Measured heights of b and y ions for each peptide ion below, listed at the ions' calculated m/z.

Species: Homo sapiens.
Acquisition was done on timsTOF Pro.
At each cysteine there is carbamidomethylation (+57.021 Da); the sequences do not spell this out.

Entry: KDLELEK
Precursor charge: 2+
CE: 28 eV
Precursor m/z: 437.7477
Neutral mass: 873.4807
m/z (Th) & relative abundance & label \\
276.155 & 1000 & y2 \\
357.213 & 488 & b3 \\
389.239 & 265 & y3 \\
486.256 & 512 & b4 \\
518.282 & 455 & y4 \\
599.340 & 208 & b5 \\
631.366 & 427 & y5 \\
728.383 & 166 & b6 \\
746.393 & 422 & y6 \\

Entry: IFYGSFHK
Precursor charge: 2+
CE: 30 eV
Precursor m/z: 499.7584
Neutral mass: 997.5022
m/z (Th) & relative abundance & label \\
261.160 & 729 & b2 \\
284.172 & 676 & y2 \\
431.240 & 400 & y3 \\
518.272 & 435 & y4 \\
575.294 & 929 & y5 \\
738.357 & 1000 & y6 \\
885.425 & 618 & y7 \\

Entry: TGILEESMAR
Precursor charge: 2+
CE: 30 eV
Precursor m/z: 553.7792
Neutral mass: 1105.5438
m/z (Th) & relative abundance & label \\
464.229 & 417 & y4 \\
593.271 & 714 & y5 \\
643.330 & 536 & b6 \\
722.314 & 798 & y6 \\
835.398 & 1000 & y7 \\
861.402 & 369 & b8 \\
948.482 & 173 & y8 \\
1005.503 & 89 & y9 \\

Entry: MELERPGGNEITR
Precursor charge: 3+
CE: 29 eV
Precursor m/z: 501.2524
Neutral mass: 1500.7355
m/z (Th) & relative abundance & label \\
261.090 & 247 & b2 \\
389.251 & 232 & y3 \\
500.270 & 271 & y9(2+) \\
518.293 & 116 & y4 \\
564.791 & 392 & y10(2+) \\
621.333 & 291 & y11(2+) \\
685.855 & 1000 & y12(2+) \\
689.358 & 167 & y6 \\
746.379 & 136 & y7 \\
756.371 & 104 & b6 \\
813.392 & 104 & b7 \\
843.432 & 477 & y8 \\
984.457 & 160 & b9 \\

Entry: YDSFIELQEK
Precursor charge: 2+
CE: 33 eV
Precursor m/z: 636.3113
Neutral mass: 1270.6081
m/z (Th) & relative abundance & label \\
279.098 & 1000 & b2 \\
366.130 & 670 & b3 \\
404.214 & 94 & y3 \\
513.198 & 991 & b4 \\
517.298 & 745 & y4 \\
646.341 & 755 & y5 \\
755.325 & 255 & b6 \\
759.425 & 642 & y6 \\
906.493 & 972 & y7 \\
993.525 & 425 & y8 \\
996.467 & 472 & b8 \\
1108.552 & 783 & y9 \\

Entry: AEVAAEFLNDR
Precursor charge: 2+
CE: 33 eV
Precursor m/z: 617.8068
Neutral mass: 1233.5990
m/z (Th) & relative abundance & label \\
290.146 & 240 & y2 \\
300.155 & 346 & b3 \\
371.193 & 599 & b4 \\
404.189 & 192 & y3 \\
517.273 & 250 & y4 \\
664.341 & 1000 & y5 \\
793.384 & 637 & y6 \\
864.421 & 346 & y7 \\
935.458 & 449 & y8 \\
1034.526 & 305 & y9 \\
1163.569 & 82 & y10 \\